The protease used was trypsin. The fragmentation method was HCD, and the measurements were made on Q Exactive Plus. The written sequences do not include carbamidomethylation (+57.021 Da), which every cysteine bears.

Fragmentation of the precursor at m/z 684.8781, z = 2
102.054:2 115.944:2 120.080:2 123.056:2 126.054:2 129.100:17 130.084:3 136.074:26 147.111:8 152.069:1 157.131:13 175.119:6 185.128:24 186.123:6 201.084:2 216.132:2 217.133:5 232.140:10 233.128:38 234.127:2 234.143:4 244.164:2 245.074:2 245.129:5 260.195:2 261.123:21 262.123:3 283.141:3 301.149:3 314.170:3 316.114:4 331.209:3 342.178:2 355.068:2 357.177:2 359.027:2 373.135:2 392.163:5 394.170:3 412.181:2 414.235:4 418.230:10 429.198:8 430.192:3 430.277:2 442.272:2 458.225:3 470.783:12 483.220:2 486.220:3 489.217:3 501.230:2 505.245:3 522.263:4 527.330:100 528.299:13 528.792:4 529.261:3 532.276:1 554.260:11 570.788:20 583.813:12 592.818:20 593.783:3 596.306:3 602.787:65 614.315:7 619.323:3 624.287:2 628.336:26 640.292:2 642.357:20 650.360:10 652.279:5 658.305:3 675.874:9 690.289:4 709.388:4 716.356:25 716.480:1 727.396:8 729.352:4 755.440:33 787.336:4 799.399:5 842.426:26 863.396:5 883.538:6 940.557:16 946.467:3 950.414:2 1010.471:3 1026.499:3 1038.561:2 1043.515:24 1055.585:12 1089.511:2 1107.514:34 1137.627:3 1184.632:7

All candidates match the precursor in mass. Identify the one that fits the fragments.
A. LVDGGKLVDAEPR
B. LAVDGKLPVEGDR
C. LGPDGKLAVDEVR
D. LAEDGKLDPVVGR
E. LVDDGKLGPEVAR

It's D: LAEDGKLDPVVGR. A count of matched b and y ions gives 2 for A, 5 for B, 2 for C, 23 for D and 2 for E.

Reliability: 0.99
Fragment annotation: E immonium 102.054, a2 157.131, y1 175.119, b2 185.128, internal-GK 186.123, y2 232.140, internal-DGK 301.149, b3 314.170, internal-AED 316.114, y3 331.209, internal-AEDG 373.135, internal-DGKL 414.235, b4 429.198, internal-EDGK 430.192, y4 430.277, y8++ 442.272, a5 458.225, y9++ 470.783, b5 486.220, y5 527.330, y10++ 528.299, y11-H2O++ 583.813, y11++ 592.818, b6-H2O 596.306, b6 614.315, y12++ 628.336, y6 642.357, precursor-H2O++ 675.874, b7-H2O 709.388, b7 727.396, y7 755.440, b8 842.426, y8 883.538, y9 940.557, y10 1055.585, y11 1184.632
Looks chimeric with: YPPFM(ox)PSNPSSK (2+, m/z 684.32): y2 234.143, b2 261.123, y4 418.230, b4 505.245, y5 532.276, b5 652.279, y7 716.356, y8 863.396, b8 950.414, y10 1107.514